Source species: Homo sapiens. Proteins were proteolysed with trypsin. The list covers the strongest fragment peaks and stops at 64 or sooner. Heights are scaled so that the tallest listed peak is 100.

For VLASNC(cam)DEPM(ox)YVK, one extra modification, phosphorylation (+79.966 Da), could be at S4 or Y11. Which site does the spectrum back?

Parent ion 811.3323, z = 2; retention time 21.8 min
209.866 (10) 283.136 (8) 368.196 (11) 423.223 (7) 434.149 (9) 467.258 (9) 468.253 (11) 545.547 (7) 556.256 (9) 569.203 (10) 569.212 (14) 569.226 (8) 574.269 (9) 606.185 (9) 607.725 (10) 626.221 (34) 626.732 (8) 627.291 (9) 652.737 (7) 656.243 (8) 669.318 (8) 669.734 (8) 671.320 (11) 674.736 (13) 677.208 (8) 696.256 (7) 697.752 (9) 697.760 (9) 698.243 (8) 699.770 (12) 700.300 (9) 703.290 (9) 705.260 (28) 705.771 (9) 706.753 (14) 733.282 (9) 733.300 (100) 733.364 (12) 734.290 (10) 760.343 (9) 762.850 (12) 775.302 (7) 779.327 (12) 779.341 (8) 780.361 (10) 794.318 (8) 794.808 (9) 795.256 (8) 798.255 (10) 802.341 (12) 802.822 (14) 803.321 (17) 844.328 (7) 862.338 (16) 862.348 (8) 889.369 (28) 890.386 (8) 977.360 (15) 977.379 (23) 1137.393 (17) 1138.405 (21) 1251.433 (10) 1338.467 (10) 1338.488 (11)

Localization to Y11 is in line with y(9)++ at 626.221, y(5)+ at 733.300 and b(8)+ at 889.369; localization to S4 is not. Y11 carries the modification: VLASNC(cam)DEPM(ox)Y(ph)VK.

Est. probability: 99%
Ion assignments: b(5)-H2O+ at 467.258; b(5)-NH3+ at 468.253; y(8)++ at 569.203; y(9)++ at 626.221; b(6)-H2O+ at 627.291; y(10)++ at 669.734; y(11)-H2O++ at 696.256; y(11)++ at 705.260; y(5)+ at 733.300; precursor-H2O++ at 802.341; precursor-NH3++ at 802.822; precursor-NH3++ M+1 at 803.321; y(6)-H2O+ at 844.328; y(6)+ at 862.338; b(8)+ at 889.369; y(7)+ at 977.360; y(8)+ at 1137.393; y(8)+ M+1 at 1138.405; y(9)+ at 1251.433; y(10)+ at 1338.467